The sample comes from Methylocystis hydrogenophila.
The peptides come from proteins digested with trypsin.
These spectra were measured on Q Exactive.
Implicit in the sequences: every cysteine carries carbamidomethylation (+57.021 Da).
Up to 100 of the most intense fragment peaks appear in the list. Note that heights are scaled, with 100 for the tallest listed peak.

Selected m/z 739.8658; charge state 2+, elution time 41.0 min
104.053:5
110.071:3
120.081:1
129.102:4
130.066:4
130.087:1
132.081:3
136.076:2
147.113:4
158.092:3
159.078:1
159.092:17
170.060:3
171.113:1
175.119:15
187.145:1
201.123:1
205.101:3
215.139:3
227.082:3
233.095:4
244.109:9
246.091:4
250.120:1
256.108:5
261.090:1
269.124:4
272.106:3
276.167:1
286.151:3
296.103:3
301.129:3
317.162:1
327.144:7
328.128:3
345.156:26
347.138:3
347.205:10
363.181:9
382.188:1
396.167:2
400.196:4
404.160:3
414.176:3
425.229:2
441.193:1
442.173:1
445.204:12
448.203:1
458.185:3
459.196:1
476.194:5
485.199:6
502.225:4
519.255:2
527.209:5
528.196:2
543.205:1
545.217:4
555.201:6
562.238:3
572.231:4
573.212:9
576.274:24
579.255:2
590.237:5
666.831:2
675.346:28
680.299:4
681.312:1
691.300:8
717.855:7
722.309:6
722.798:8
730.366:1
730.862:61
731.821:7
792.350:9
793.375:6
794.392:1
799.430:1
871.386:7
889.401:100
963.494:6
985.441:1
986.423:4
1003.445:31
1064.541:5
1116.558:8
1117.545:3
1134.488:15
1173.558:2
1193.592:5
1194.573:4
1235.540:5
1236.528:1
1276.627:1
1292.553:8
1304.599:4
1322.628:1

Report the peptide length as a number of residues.
13 residues long.

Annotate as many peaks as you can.
- 175.12: y1
- 579.26: y5
- 680.30: y6
- 963.49: y9
- 1064.54: y10
- 1193.59: y11
- 675.35: y12^2
- 286.15: b2
- 799.43: b7
- 158.09: y1-NH3
- 666.83: y12-NH3^2
- 269.12: b2-NH3
- 730.86: precursor-H2O^2
- 104.05: imm M

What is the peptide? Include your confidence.
ERETGLLTAEGM[Oxidation]R (confidence 0.99)
Likely co-fragmented peptide: WGTMNPTDGGDATR/2 at m/z 739.82, with b2 244.11, y2 276.17, b3 345.16, y3 347.21, b4 476.19, y5 519.26, y6 576.27, b5 590.24, y7 691.30, y8 792.35, y9 889.40, y10 1003.45, y11 1134.49, y13 1292.55